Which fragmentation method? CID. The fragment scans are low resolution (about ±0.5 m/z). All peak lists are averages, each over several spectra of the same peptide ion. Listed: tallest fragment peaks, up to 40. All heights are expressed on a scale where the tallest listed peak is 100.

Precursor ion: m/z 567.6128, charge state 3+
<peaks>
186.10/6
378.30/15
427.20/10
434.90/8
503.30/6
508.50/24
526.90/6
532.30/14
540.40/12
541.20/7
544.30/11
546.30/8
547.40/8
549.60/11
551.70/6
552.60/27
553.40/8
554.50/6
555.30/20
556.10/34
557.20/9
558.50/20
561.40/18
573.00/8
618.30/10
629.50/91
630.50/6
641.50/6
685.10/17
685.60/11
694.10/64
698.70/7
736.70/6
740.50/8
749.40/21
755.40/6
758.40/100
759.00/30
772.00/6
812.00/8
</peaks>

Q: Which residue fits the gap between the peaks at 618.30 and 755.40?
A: Gap: 137.10 | Match: histidine (H) | Residue mass: 137.06

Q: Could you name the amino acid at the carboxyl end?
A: R = arginine.

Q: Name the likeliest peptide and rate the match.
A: ANEEIEFLHDQISR
Assignment confidence: confident, 99%
Next best: none close

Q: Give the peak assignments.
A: y12++ at 758.40, y10++ at 629.50, y11++ at 694.10, y8++ at 508.50, y12-H2O++ at 749.40, y6++ at 378.30, y13+++ at 544.30, y5 at 618.30, b4-NH3 at 427.20, y7++ at 434.90, y9++ at 573.00, y4 at 503.30, y6 at 755.40, b2 at 186.10

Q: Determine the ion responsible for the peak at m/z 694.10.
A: mz=694.10; ion=y11++; description=the last 11 residues (EIEFLHDQISR), charge 2+

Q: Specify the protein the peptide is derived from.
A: Spindle pole body protein pcp1 (pcp1, Q92351), residues 402 to 415.